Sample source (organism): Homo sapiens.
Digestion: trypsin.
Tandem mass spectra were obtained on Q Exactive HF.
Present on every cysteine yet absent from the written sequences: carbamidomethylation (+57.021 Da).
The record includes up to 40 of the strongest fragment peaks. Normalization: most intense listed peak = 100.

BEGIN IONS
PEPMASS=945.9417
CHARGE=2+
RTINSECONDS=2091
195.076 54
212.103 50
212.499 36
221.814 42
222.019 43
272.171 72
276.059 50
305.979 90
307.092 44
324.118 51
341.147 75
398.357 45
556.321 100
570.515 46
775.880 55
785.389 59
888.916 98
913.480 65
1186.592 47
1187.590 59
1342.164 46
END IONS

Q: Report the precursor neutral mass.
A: The calculation (m/z − 1.00728) × 2 returns 1889.869 Da.

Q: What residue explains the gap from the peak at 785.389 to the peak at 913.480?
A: With a residue mass of 128.095, lysine (K) matches the gap of 128.091.

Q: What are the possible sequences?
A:
1. NPESNYCLKNDLGNPR 99%

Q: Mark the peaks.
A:
272.171  y2
556.321  y5
785.389  y7
913.480  y8
1186.592  y10
775.880  y13^2+
888.916  y15^2+
212.103  b2
341.147  b3
195.076  b2-17
324.118  b3-17
1187.590  y10 M+1

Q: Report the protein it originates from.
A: All-trans-retinol dehydrogenase [NAD(+)] ADH1B (ADH1B, P00325), residues 106 to 121; it is shared, with other genes numbering 1.